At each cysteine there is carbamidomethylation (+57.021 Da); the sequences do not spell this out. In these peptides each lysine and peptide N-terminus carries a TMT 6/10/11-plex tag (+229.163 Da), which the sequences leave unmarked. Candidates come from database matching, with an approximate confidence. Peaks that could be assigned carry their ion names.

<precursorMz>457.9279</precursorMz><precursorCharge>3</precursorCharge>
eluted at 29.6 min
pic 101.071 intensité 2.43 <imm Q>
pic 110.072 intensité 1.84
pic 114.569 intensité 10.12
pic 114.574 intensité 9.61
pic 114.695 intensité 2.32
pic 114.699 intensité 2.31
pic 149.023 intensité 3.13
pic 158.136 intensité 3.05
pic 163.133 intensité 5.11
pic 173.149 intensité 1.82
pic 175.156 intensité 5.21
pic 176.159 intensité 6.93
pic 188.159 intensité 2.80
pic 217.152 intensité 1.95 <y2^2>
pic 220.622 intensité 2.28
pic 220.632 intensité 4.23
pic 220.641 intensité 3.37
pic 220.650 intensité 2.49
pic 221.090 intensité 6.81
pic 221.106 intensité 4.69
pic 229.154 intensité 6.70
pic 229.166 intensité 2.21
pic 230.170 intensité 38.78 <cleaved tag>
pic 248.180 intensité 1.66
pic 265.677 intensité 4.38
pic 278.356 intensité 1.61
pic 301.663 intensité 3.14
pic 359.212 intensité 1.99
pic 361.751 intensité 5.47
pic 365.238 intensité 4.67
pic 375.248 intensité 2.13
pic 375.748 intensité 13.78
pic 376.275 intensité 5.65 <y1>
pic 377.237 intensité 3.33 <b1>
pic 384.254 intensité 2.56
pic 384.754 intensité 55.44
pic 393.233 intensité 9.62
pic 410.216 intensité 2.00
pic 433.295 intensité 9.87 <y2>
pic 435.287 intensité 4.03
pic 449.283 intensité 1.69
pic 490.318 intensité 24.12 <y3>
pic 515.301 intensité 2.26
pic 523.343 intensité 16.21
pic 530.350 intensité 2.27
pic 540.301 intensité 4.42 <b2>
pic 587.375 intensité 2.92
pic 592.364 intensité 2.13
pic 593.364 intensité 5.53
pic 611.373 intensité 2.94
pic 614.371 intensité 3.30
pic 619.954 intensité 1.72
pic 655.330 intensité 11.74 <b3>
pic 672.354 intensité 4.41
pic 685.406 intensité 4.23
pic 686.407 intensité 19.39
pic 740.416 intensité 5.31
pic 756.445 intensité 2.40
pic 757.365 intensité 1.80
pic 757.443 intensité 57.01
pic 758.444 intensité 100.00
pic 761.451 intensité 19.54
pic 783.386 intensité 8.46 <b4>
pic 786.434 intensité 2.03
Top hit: FYDQVGGK
Certainty: fairly high, 90%
Precursor mass error: +1.4 ppm
Share of listed intensity explained: 20%
Precursor neutral mass: 1370.762 Da

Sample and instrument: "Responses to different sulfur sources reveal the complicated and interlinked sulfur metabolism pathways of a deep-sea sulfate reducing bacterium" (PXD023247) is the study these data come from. Organism of origin: Oceanidesulfovibrio marinus. Sample details: run type: fraction series; strain: CS1; material: cells. The enzyme used for digestion was trypsin. Instrument and fragmentation method: Q Exactive Plus, HCD.